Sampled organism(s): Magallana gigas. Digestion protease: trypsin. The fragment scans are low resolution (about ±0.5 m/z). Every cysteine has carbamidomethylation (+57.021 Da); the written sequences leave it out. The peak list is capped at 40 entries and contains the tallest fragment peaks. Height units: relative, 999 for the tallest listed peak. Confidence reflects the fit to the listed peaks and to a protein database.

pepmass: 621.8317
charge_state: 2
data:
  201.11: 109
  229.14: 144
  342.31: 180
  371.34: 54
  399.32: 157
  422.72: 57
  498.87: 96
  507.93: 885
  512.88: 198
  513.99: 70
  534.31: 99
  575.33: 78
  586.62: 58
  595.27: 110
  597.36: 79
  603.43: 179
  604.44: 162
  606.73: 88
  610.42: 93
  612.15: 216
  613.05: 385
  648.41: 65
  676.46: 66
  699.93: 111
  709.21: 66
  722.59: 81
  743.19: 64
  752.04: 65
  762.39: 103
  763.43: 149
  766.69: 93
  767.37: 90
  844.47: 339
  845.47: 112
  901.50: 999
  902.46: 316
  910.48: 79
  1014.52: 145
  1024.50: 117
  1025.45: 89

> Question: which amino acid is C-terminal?
K (lysine).

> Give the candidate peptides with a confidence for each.
DLIGPTAVEEAK
Match confidence: almost certain, 99%

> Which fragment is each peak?
mz,ion
201.11,a2 or y2-NH3
229.14,b2
342.31,b3
371.34,a4
399.32,b4
422.72,y8++
498.87,y10-H2O++
507.93,y10++
575.33,y5
597.36,b6
613.05,p-H2O++
767.37,b8
844.47,y8
845.47,y8 isotope
901.50,y9
902.46,y9 isotope
1014.52,y10

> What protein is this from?
Thioredoxin domain-containing protein 3-like protein (CGI_10014958, K1QZ84), residues 247 to 258; the same sequence is also encoded elsewhere (other genes: 6).